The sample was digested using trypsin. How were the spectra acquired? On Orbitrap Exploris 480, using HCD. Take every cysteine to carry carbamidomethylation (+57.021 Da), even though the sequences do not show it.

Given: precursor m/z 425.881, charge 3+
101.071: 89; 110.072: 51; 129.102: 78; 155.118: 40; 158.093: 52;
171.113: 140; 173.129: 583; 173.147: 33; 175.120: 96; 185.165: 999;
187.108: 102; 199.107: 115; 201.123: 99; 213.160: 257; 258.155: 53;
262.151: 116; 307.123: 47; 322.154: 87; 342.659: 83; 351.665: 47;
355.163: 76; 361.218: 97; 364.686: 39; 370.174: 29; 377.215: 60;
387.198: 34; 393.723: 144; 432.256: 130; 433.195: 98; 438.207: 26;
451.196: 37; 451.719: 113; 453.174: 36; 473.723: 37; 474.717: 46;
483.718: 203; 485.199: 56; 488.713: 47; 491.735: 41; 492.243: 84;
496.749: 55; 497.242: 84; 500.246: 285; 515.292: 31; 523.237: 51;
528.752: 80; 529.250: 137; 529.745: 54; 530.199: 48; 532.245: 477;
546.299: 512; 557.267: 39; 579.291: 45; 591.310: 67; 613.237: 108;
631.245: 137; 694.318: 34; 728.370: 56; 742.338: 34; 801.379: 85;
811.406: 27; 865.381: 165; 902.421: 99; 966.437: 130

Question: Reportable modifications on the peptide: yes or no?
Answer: Yes, the peptide has oxidation on M10.

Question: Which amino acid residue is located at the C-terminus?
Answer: The residue is arginine (R).

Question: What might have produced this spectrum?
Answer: VIPTGNDKEM[Oxidation]R
Estimated probability: 90%

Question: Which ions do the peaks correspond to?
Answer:
158.093 y1-NH3
175.120 y1
185.165 a2
213.160 b2
258.155 y2-CH4SO
322.154 y2
355.163 y9+++
370.174 PTGN internal
387.198 y3-CH4SO
433.195 y7++
451.196 y3
451.719 y8-CH4SO++
474.717 y8-H2O++
483.718 y8++
485.199 PTGND internal
500.246 y9-CH4SO++
515.292 y4-CH4SO
523.237 y9-H2O++
532.245 y9++
579.291 y4
694.318 y5
801.379 y7-CH4SO
865.381 y7
966.437 y8